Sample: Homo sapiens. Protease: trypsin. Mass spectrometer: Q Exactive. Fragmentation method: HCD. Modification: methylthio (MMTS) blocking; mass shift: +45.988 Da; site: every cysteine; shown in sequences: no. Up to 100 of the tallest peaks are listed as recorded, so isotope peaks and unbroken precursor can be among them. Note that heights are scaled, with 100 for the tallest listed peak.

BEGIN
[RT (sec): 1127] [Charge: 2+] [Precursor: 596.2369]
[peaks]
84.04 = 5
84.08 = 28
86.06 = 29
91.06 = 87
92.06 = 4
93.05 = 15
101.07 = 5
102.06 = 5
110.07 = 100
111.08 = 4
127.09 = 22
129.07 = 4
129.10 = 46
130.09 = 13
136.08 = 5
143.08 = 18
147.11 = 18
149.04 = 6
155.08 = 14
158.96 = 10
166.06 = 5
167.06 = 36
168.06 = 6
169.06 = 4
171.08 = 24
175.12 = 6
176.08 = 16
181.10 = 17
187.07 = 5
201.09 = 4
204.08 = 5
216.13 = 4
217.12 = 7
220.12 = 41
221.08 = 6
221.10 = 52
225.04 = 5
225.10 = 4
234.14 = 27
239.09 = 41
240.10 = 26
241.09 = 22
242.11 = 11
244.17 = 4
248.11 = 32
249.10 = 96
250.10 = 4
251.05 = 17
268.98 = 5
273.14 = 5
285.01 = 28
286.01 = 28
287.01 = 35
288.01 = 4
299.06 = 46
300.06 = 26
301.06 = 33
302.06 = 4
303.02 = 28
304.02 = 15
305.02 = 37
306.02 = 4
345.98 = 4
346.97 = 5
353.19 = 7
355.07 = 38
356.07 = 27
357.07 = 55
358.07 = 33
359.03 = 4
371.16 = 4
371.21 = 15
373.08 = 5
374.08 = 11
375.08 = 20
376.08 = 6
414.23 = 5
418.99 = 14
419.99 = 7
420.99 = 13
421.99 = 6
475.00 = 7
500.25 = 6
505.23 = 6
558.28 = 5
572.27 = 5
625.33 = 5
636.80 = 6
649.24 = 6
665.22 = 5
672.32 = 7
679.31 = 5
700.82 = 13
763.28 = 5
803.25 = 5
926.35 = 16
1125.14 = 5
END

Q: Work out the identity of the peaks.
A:
y1 +K: 147.11
y2 +S: 234.14
y3 +H: 371.21
y4 +E: 500.25
y5 +C: 649.24
y6 +N: 763.28
y7 +Y: 926.35
y1-18: 129.10
y1-17: 130.09
y2-18: 216.13
y2-17: 217.12
y3-18: 353.19
y4-17(2+): 242.11
b2-18: 248.11
b2-17: 249.10
b6-18: 803.25
a1: 101.07
immonium E-18: 84.04
immonium K-17: 84.08
immonium E: 102.06
immonium H: 110.07
immonium Y: 136.08
immonium H isotope: 111.08
b2-17 isotope: 250.10

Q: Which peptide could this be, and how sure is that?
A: QHYNCEHSK, confident, 99%

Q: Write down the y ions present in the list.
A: y1, y2, y3, y4, y5, y6 and y7.

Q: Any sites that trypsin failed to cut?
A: Zero.

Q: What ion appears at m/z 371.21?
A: At m/z 371.21 the ion is y3, which denotes the last 3 residues (HSK), charge 1+.